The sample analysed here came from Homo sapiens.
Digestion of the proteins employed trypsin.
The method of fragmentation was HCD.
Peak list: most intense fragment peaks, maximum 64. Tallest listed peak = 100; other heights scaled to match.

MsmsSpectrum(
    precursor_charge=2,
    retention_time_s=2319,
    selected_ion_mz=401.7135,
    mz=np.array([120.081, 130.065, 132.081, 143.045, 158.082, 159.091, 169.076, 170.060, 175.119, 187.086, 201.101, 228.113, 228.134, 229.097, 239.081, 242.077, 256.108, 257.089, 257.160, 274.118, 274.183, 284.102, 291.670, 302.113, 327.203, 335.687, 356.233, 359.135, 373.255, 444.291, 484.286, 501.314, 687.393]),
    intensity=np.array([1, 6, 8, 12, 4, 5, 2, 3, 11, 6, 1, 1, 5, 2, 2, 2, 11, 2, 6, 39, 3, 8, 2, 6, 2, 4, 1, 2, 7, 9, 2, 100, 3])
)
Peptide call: N(+0.98)WGAVVR
Probability: 99%
PTMs: deamidation on N1; Calculated mass: 801.4133 Da; Precursor mass error: -1.1 ppm; Backbone bonds with an ion: 5 of 6; Species: Homo sapiens; Residues the ladder does not order: none
Ions assigned:
- W immonium, 159.091
- y1, 175.119
- internal GAV, 228.134
- y2-NH3, 257.160
- a2, 274.118
- b2-H2O, 284.102
- b2, 302.113
- internal GAVV, 327.203
- y6-NH3++, 335.687
- b3, 359.135
- y3, 373.255
- y4, 444.291
- y5-NH3, 484.286
- y5, 501.314
- y6, 687.393